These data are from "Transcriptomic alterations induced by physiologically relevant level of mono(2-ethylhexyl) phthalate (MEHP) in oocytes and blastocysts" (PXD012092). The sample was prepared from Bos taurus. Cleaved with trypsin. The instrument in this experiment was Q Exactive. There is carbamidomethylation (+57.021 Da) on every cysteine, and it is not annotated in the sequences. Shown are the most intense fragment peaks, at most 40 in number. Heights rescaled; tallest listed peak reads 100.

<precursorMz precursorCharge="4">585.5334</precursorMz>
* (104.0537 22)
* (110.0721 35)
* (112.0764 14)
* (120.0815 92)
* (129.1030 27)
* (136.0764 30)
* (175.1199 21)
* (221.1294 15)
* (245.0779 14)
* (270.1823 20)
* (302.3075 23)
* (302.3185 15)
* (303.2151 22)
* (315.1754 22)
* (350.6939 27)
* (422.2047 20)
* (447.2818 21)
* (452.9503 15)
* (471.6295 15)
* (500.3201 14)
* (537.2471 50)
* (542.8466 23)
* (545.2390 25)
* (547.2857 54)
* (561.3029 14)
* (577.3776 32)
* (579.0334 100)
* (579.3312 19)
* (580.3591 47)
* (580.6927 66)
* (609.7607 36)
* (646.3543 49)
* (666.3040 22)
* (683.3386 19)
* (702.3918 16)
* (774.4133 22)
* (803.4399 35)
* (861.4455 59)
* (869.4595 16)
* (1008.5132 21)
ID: HDKYLADMDELFSQVDEKR
Certainty: 0.99
PTMs: none | Chemical formula: C101H155N27O35S | Calculated mass: 2338.0900 Da | Share of listed intensity explained: 48% | Neutral mass: 2338.104 Da
Assignments: [(120.0815, "imm. F"), (861.4455, "y7"), (547.2857, "y4"), (646.3543, "y5"), (609.7607, "b10^2"), (110.0721, "imm. H"), (136.0764, "imm. Y"), (545.2390, "b9^2"), (666.3040, "b11^2"), (303.2151, "y2"), (774.4133, "y6"), (104.0537, "imm. M"), (175.1199, "y1"), (1008.5132, "y8"), (422.2047, "b7^2"), (683.3386, "y11^2"), (245.0779, "DE internal"), (561.3029, "y9^2")]